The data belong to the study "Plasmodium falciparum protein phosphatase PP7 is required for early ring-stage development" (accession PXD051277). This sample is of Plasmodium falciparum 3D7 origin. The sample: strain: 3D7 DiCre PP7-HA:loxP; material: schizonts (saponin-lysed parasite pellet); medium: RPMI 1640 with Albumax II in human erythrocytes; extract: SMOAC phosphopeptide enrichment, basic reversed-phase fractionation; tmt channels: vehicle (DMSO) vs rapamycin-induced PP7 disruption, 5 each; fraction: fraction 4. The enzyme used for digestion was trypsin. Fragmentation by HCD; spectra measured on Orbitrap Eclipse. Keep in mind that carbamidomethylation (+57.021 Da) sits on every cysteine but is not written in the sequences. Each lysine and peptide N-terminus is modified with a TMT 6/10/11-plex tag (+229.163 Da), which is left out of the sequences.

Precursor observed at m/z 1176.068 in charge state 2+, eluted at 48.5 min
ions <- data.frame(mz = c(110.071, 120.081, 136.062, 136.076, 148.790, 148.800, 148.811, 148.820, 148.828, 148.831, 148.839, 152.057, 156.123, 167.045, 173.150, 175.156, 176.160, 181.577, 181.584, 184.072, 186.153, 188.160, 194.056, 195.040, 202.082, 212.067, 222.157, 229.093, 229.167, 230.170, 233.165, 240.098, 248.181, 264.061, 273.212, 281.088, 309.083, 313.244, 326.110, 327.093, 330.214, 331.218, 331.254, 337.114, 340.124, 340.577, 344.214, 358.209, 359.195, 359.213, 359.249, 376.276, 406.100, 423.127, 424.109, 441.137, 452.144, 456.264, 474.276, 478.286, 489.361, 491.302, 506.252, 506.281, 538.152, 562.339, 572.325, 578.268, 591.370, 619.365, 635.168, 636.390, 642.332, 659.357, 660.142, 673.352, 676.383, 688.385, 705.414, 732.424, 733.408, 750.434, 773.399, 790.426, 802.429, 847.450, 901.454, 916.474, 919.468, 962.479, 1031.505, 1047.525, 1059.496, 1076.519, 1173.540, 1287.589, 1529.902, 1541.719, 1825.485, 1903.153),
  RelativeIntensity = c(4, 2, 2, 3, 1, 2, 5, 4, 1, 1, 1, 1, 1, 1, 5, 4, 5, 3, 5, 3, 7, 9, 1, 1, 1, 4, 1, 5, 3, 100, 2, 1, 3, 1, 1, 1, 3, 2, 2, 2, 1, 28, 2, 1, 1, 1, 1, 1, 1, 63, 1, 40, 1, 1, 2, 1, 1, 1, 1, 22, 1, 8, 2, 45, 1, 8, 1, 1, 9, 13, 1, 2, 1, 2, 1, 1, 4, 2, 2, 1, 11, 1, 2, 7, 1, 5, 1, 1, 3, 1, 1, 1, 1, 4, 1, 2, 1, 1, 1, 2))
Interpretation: EFINNNDNNQENNADK - 99%
Modified residues: only the fixed ones; Molecular formula: C91[13C]8H153N27[15N]2O37; Theoretical neutral mass: 2350.1191 Da; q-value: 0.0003; Protein match: Putative histone-lysine N-methyltransferase 1 (SET1, C6KTD2); Precursor neutral mass: 2350.121 Da
Annotated peaks: 376.276 (y1); 491.302 (y2); 562.339 (y3); 676.383 (y4); 790.426 (y5); 919.468 (y6); 1047.525 (y7); 359.213 (b1); 506.281 (b2); 619.365 (b3); 733.408 (b4); 847.450 (b5); 1076.519 (b7); 359.249 (y1-NH3); 474.276 (y2-NH3); 659.357 (y4-NH3); 773.399 (y5-NH3); 901.454 (y6-H2O); 1059.496 (b7-NH3); 1173.540 (b8-NH3); 1287.589 (b9-NH3); 331.218 (a1); 478.286 (a2); 591.370 (a3); 705.414 (a4); 229.093 (int(NN)); 120.081 (immonium F); 230.170 (whole tag)